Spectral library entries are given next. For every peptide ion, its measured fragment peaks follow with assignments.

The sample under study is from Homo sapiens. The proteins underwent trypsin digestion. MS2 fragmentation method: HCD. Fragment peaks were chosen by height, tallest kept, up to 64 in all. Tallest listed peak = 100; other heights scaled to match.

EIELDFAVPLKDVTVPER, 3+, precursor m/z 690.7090
131.118	8	?
136.076	9	?
143.118	6	?
147.113	7	?
159.092	6	?
170.118	4	?
175.119	16	y1
183.149	14	int. PL-CO
185.128	5	?
185.165	8	?
195.113	10	?
197.129	45	int. VP
201.123	4	int. VT
211.144	8	int. PL
213.123	5	?
213.160	7	?
215.139	91	a2
219.113	8	int. FA
225.123	24	b2-H2O
229.118	8	int. LD
235.108	8	int. DF-CO
242.150	7	?
243.134	24	b2
244.093	5	?
263.103	22	int. DF
270.181	13	?
299.135	4	?
326.171	5	int. VPE
334.140	29	int. DFA
339.239	7	int. PLK
340.150	11	int. ELD-H2O
354.166	12	b3-H2O
358.161	11	int. ELD
371.747	4	?
372.176	6	b3
376.187	10	int. LDF
384.189	7	y3-NH3
401.214	19	y3
447.224	7	int. LDFA
454.266	7	int. PLKD
472.264	11	y8++
487.219	4	?
500.283	7	y4
553.335	5	int. PLKDV
576.267	6	?
577.332	28	y10++
582.277	5	b5-H2O
601.331	17	y5
626.867	5	y11++
692.373	10	?
700.399	19	y6
713.420	4	?
733.373	6	?
753.451	6	?
815.426	29	y7
846.457	7	?
915.508	6	?
943.521	22	y8
1012.562	10	?
1056.606	11	y9
1147.622	9	?
1153.657	100	y10
1252.726	7	y11
1323.764	5	y12
Chance of being right: 99%

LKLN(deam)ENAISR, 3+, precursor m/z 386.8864
120.081	10	?
129.102	47	?
130.061	4	?
157.133	5	?
158.092	9	y1-NH3
175.119	22	y1
186.087	3	int. NA
197.164	4	?
201.123	4	int. IS
217.081	3	int. N(deam)E-CO
227.113	3	?
229.118	5	int. LN(deam)
233.164	5	?
242.186	11	b2
244.139	3	y2-H2O
245.077	4	int. N(deam)E
245.124	13	y2-NH3
252.097	3	?
257.629	10	?
262.150	100	y2
263.634	4	?
270.180	4	?
314.170	3	?
337.259	3	b3-H2O
339.203	3	?
344.994	3	?
355.270	4	b3
357.220	7	y3-H2O
358.159	3	int. LN(deam)E
359.120	4	int. N(deam)EN
361.196	3	?
365.181	4	?
367.196	3	?
370.202	5	?
375.234	66	y3
377.192	4	?
385.210	3	?
426.744	6	?
430.154	3	int. N(deam)ENA
446.271	29	y4
456.254	3	?
470.296	6	b4
472.202	6	int. LN(deam)EN
486.256	4	int. KLN(deam)E
498.219	5	?
514.250	15	?
514.771	4	y9-NH3++
523.283	5	y9++
543.302	4	?
560.314	17	y5
599.337	5	b5
600.289	3	?
611.303	7	?
627.334	3	?
654.314	4	?
671.337	4	?
672.333	6	y6-NH3
689.355	7	y6
713.383	9	b6
739.395	3	?
784.415	6	b7
787.357	7	y7-NH3
804.382	15	y7
917.470	3	y8
Chance of being right: 99%